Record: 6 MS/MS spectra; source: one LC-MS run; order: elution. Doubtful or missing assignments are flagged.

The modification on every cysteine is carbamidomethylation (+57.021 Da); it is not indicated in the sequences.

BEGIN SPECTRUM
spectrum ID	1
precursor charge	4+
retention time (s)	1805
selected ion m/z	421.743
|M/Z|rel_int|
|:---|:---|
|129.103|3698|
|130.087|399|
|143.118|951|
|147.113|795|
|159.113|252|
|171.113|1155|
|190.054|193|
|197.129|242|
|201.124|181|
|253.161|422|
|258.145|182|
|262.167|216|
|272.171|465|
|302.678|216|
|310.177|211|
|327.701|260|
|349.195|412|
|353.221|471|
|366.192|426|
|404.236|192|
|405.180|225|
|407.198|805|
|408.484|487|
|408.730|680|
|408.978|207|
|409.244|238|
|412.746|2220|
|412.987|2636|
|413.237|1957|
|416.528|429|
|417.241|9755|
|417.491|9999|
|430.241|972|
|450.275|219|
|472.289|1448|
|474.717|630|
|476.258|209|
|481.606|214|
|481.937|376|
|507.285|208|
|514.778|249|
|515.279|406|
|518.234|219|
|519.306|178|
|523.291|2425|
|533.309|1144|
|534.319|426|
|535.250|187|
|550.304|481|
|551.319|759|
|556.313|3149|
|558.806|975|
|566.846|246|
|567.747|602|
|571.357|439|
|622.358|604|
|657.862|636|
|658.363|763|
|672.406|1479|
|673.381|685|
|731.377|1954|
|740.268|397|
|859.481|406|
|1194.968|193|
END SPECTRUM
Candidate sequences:
#1 QLKPTASVKPVQMEK | 0.99
Interpreted peaks:
129.103: y1-18
130.087: y1-17
147.113: y1
197.129: internal PV
258.145: y2-18
349.195: y9^3+
353.221: b3-17
366.192: y6^2+
404.236: b8-18^2+
407.198: y3
413.237: b8^2+
417.241: prec-18^4+
417.491: prec-17^4+
430.241: y7^2+
450.275: b4-17
481.606: y13^3+
481.937: y13^3+ isotope
514.778: y9-17^2+
518.234: y4-17
519.306: y14^3+
523.291: y9^2+
535.250: y4
550.304: y10-17^2+
551.319: b5-17
558.806: y10^2+
566.846: b11-17^2+
622.358: b6-17
657.862: y12^2+
658.363: y12^2+ isotope
731.377: y6
859.481: y7

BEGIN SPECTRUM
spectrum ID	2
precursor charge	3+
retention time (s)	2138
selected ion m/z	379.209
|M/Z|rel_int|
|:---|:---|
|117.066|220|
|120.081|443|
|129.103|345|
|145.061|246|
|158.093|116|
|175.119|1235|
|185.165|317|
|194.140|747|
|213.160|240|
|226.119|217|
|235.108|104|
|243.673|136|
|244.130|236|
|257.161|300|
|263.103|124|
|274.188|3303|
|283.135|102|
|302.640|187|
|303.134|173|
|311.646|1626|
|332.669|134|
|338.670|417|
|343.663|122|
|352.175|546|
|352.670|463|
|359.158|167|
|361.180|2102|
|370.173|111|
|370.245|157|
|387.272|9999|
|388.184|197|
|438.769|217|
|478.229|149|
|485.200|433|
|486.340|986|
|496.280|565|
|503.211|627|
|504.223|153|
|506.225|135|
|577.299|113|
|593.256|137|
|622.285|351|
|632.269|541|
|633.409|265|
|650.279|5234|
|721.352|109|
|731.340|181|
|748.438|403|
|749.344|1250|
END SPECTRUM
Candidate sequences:
#1 GSDKDFVIVR | 0.99
Interpreted peaks:
117.066: a2
120.081: immonium F
145.061: b2
158.093: y1-17
175.119: y1
185.165: internal VI-28
194.140: y3^2+
213.160: internal VI
235.108: internal DF-28
243.673: y4^2+
244.130: internal DK
257.161: y2-17
263.103: internal DF
274.188: y2
359.158: internal DKD
370.173: b4-18
370.245: y3-17
387.272: y3
388.184: b4
438.769: y7^2+
485.200: b5-18
486.340: y4
496.280: y8^2+
503.211: b5
506.225: internal DKDF
622.285: a6
632.269: b6-18
633.409: y5
650.279: b6
721.352: a7
731.340: b7-18
748.438: y6
749.344: b7

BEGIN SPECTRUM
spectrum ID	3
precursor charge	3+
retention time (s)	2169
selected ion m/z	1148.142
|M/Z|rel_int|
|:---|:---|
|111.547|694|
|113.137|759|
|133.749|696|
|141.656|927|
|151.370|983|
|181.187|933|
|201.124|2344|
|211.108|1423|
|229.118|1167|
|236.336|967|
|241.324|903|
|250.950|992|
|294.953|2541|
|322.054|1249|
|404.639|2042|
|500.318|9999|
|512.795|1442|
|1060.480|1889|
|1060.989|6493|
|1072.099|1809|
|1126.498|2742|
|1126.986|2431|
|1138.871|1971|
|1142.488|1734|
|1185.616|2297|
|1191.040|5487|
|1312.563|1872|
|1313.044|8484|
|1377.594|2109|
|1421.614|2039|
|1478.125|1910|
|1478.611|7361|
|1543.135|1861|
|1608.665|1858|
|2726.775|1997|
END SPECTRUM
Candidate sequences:
#1 EVEEDSEDEEMSEDEEDDSSGEEVVIPQKK as its M+1 isotope | 0.60
#2 anything else | 0.40
Interpreted peaks:
201.124: a2
211.108: b2-18
229.118: b2
500.318: y4
1060.480: y19^2+
1060.989: y19^2+ isotope
1312.563: y23^2+
1478.125: y26^2+

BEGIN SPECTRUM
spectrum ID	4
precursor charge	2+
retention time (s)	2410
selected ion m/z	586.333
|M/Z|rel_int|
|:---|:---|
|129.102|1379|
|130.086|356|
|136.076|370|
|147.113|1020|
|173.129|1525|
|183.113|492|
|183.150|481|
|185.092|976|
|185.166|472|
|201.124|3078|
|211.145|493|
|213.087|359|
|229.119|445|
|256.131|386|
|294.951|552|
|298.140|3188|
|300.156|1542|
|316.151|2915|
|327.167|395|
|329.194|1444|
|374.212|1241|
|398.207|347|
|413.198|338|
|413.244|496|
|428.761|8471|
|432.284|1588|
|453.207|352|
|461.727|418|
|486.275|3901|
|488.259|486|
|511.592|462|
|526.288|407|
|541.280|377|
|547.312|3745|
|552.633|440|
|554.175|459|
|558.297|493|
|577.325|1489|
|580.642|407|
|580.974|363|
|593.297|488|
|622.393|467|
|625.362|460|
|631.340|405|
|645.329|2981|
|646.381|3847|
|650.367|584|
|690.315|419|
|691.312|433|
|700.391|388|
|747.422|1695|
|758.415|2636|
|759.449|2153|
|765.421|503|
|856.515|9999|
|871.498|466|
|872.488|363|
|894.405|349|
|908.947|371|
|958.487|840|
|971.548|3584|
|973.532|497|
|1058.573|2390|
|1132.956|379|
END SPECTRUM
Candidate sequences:
#1 LSDPIVN[+0.9840]TLAK | 0.99
Interpreted peaks:
129.102: y1-18
130.086: y1-17
147.113: y1
173.129: a2
183.113: b2-18
183.150: internal PI-28
185.092: internal DP-28
201.124: b2
211.145: internal PI
213.087: internal DP
298.140: b3-18
316.151: b3
428.761: y8^2+
432.284: y4
486.275: y9^2+
526.288: b5
547.312: y5
577.325: prec-18^2+
625.362: b6
646.381: y6
856.515: y8
971.548: y9
1058.573: y10

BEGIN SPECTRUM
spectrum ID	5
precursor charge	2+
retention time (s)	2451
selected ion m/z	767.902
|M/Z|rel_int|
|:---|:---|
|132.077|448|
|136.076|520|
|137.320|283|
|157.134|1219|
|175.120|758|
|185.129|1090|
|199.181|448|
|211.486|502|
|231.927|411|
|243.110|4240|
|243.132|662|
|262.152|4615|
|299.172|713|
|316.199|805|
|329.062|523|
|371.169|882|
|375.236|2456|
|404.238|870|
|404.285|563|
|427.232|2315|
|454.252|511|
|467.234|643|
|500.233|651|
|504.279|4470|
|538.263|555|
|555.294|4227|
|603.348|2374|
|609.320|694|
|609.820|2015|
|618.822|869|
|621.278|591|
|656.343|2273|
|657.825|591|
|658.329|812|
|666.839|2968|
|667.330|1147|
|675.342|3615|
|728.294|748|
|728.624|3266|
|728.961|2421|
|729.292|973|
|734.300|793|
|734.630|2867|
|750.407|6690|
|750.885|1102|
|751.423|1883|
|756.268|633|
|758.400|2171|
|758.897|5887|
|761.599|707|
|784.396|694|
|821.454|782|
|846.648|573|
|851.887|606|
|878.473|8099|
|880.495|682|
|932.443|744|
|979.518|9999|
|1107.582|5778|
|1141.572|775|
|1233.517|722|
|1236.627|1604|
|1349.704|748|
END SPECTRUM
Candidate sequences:
#1 AINQQTGAFVEISR as its M+1 isotope | 0.90
Interpreted peaks:
157.134: a2
175.120: y1
185.129: b2
243.110: internal NQ
262.152: y2
299.172: b3
371.169: internal NQQ
375.236: y3
427.232: b4
504.279: y4
538.263: b5-17
555.294: b5
603.348: y5
609.320: y11-18^2+
609.820: y11-18^2+ isotope
656.343: b6
666.839: y12-17^2+
675.342: y12^2+
758.400: prec-18^2+
758.897: prec-17^2+
784.396: b8
821.454: y7
878.473: y8
979.518: y9
1107.582: y10
1141.572: b11-18

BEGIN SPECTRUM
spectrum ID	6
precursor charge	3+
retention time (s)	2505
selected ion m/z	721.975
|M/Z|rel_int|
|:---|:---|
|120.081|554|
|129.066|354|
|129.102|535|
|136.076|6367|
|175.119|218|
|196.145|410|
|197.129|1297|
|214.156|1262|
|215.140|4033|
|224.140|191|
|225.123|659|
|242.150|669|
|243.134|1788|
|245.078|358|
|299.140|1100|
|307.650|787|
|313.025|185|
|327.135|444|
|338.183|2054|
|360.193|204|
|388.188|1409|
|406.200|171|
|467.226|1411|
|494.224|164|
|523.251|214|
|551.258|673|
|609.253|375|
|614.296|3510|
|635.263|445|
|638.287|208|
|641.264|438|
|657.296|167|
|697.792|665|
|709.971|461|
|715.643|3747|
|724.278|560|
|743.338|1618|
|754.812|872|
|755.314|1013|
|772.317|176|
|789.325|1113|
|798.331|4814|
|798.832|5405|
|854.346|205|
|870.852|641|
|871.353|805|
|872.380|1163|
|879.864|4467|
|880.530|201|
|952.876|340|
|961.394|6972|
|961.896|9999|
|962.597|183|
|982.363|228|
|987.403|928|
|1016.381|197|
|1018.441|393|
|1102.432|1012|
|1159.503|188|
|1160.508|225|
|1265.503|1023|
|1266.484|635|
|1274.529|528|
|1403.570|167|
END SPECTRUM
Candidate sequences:
#1 Q[+0.9840]IYYSDKYDDEEFEYR | 0.99
Interpreted peaks:
120.081: immonium F
136.076: immonium Y
175.119: y1
215.140: a2
225.123: b2-18
243.134: b2
245.078: internal DE
299.140: y4-17^2+
307.650: y4^2+
327.135: internal YY
338.183: y2
388.188: b3-18
406.200: b3
467.226: y3
494.224: internal YSDK
551.258: b4-18
614.296: y4
638.287: b5-18
641.264: y14^3+
743.338: y5
754.812: y11^2+
755.314: y11^2+ isotope
789.325: y12-18^2+
798.331: y12^2+
798.832: y12^2+ isotope
870.852: y13-18^2+
871.353: y13-17^2+
872.380: y6
879.864: y13^2+
952.876: y14-17^2+
961.394: y14^2+
961.896: y14^2+ isotope
987.403: y7
1102.432: y8
1159.503: b9-18
1160.508: b9-18 isotope
1265.503: y9
1274.529: b10-18
1403.570: b11-18

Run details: Taxon: Homo sapiens. Enzyme used for proteolysis: trypsin. The fragments were produced by HCD.